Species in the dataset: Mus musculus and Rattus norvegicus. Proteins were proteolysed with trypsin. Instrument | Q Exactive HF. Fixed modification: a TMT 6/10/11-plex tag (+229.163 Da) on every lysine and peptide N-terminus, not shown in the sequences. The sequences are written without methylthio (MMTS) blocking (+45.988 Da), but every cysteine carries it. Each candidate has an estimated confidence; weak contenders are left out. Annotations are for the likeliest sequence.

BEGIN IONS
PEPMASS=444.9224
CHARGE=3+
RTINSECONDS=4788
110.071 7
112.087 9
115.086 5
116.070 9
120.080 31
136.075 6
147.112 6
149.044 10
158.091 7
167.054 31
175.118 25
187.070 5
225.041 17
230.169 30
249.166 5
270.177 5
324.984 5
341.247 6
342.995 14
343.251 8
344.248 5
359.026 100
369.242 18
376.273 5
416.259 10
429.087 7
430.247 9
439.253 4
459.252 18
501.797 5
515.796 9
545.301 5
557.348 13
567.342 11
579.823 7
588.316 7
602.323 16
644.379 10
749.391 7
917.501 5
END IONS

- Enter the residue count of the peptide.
  Its length is 9 residues.

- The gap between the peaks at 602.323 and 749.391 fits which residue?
  With a residue mass of 147.068, phenylalanine (F) matches the gap of 147.068.

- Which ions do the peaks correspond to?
  112.087: imm(R-NH3) | 120.080: imm(F) | 158.091: y(1)-NH3 | 175.118: y(1) | 230.169: intact tag | 416.259: y(3) | 459.252: b(6)^2+ | 515.796: b(7)^2+ | 545.301: y(4) | 567.342: b(3)-NH3 | 579.823: b(8)^2+ | 602.323: y(5) | 749.391: y(6) | 917.501: b(6)

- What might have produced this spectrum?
  RPTFGELQR
Probability correct: 0.99

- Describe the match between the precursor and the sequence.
  A theoretical m/z of 444.9244 puts the error at -4.4 ppm.

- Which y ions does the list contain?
  y1, y3, y4, y5 and y6.